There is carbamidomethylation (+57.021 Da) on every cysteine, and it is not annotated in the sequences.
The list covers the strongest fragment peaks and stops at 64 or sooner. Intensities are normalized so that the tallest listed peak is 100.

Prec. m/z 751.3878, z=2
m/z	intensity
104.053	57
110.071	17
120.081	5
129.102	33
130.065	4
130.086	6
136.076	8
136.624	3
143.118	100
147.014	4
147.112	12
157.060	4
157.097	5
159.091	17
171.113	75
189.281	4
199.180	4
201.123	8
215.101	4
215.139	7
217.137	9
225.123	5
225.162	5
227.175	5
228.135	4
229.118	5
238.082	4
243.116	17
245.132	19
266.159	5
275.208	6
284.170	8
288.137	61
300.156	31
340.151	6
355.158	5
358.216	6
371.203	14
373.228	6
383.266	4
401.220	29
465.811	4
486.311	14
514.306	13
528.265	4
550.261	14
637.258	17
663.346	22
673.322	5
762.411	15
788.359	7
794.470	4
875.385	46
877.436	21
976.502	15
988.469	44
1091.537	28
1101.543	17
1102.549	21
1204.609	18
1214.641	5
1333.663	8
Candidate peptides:
- GVMLLLSDSTNSHK: 0.99
Formula: C63H108N18O22S
Monoisotopic mass: 1500.7606 Da
Matched intensity: 44%
Bonds covered: 10 of 13
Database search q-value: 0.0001
Taxon: Helicobacter pylori
Order not shown by the fragments: G1-V2, S9-N11
Fragment assignments: 147.112 [y(1)] | 284.170 [y(2)] | 371.203 [y(3)] | 673.322 [y(6)] | 788.359 [y(7)] | 875.385 [y(8)] | 988.469 [y(9)] | 1101.543 [y(10)] | 1214.641 [y(11)] | 157.097 [b(2)] | 288.137 [b(3)] | 401.220 [b(4)] | 514.306 [b(5)] | 130.086 [y(1)-NH3] | 266.159 [y(2)-H2O] | 129.102 [a(2)] | 373.228 [a(4)] | 486.311 [a(5)] | 358.216 [internal-MLL] | 104.053 [M immonium] | 110.071 [H immonium] | 1102.549 [y(10) 13C]

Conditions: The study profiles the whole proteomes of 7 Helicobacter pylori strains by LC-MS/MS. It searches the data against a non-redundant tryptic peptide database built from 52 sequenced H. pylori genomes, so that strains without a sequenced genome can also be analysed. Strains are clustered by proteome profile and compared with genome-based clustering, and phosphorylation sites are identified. Experimental condition: organism: Helicobacter pylori. The digest was prepared with trypsin.